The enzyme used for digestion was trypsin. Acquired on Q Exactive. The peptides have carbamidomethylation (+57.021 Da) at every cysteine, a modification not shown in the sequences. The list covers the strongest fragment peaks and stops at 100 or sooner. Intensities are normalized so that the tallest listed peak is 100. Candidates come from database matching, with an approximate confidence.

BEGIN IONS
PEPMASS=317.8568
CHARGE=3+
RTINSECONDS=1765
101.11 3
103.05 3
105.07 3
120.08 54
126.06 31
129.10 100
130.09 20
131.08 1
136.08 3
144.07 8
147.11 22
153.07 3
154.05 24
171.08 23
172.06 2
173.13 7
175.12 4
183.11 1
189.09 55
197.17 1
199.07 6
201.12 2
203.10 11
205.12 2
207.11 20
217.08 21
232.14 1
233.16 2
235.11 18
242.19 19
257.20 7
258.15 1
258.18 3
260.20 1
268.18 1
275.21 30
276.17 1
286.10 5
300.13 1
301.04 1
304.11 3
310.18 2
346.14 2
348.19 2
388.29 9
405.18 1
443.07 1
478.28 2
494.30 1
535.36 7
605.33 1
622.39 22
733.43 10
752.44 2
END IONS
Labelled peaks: 147.11 y1 +K; 275.21 y2 +K; 388.29 y3 +L; 535.36 y4 +F; 268.18 y4²⁺; 622.39 y5 +S; 201.12 b2 +LS; 129.10 y1-H2O; 130.09 y1-NH3; 257.20 y2-H2O; 258.18 y2-NH3; 733.43 y6-H2O; 183.11 b2-H2O; 173.13 a2; 286.10 internal SES-H2O; 304.11 internal SES; 348.19 internal SFL; 101.11 imm K; 120.08 imm F
Hits:
- LSESFLKK [99%]
PTMs: none | Chemical formula: C44H74N10O13 | Mass error: +5.1 ppm | Matched intensity: 53% | Protein: B3/B4 tRNA-binding domain-containing protein (HMPREF9195_01144, A0AA87NQL2) | Location: 31-38 | Measured neutral mass: 950.549 Da